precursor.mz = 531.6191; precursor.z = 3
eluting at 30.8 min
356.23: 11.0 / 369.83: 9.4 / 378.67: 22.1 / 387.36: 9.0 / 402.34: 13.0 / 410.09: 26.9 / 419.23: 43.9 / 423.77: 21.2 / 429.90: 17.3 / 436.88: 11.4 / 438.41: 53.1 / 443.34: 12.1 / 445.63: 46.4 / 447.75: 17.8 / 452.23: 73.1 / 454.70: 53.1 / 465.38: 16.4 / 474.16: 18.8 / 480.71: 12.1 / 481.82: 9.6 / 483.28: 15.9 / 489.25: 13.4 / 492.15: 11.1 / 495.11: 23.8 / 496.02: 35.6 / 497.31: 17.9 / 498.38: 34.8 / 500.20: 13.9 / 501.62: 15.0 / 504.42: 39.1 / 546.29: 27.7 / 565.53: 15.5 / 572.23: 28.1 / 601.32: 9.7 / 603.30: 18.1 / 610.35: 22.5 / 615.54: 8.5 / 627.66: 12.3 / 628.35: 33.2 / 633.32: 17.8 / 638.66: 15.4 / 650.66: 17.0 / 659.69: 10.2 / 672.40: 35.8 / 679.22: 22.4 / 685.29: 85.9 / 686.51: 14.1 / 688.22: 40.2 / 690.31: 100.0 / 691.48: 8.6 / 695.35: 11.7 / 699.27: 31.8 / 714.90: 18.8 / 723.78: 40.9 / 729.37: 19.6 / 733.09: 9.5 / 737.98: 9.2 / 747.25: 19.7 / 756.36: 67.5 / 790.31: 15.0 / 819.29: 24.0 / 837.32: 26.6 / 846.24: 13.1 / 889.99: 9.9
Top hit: [+57.0215]-KSEIGIAM[+15.9949]GSGTAVAK
Confidence: low
Runners-up: KSE[+57.0215]IGIAM[+15.9949]GSGTAVAK [very low]
The doubt is over which residue is modified.
Fragment annotation, assuming the first:
mz,ion
378.67,b7++
419.23,y9++
452.23,b8++
454.70,y10++
480.71,b9++
489.25,y5+
546.29,y6+
572.23,b5+
603.30,b12++
633.32,y7+
638.66,b13++
685.29,b6+
688.22,b14++
690.31,y8+
691.48,y8+ isotope
723.78,b15++
756.36,b7+
837.32,y9+

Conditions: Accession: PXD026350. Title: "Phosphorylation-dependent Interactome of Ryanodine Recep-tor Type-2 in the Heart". The sample was prepared from Mus musculus. The sample: material: heart ventricle lysate. Enzymatic digestion was performed using trypsin. Fragmentation was carried out by CID, with LTQ Orbitrap Discovery as the instrument. Fragment m/z values are accurate only to about 0.5.